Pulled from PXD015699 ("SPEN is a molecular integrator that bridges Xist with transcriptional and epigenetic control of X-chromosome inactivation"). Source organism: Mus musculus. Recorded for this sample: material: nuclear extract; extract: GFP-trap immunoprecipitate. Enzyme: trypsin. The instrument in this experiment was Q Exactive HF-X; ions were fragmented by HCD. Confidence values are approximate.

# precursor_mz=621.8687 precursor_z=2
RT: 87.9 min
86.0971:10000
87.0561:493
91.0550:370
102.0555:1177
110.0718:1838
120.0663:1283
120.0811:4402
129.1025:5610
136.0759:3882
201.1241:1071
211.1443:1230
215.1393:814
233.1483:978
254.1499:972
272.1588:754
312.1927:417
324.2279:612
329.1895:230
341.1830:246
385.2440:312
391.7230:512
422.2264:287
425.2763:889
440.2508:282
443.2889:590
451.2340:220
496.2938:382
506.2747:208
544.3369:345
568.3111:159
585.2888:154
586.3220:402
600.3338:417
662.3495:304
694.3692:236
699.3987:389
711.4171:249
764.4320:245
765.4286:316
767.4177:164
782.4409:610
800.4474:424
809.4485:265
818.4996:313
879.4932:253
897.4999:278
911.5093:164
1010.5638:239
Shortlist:
1. LSALSQVTPLLT	near certain, 99%
Elemental formula: C56H99N13O18
Monoisotopic mass: 1241.7231 Da
Precursor mass error: -0.2 ppm
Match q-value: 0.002
Protein's organism: Mus musculus
Measured neutral mass: 1241.723 Da
Peptide ends: one end was not made by the enzyme
Peaks accounted for: 86.0971: immonium L/I; 120.0663: y1; 211.1443: int. PL; 102.0555: y1-H2O; 201.1241: b2; 233.1483: y2; 254.1499: b3-H2O; 425.2763: y4-H2O; 215.1393: y2-H2O; 272.1588: b3; 324.2279: int. PLL; 782.4409: b8-H2O; 443.2889: y4; 800.4474: b8; 600.3338: b6; 312.1927: int. TPL; 699.3987: b7; 544.3369: y5; 385.2440: b4; 897.4999: b9; 879.4932: b9-H2O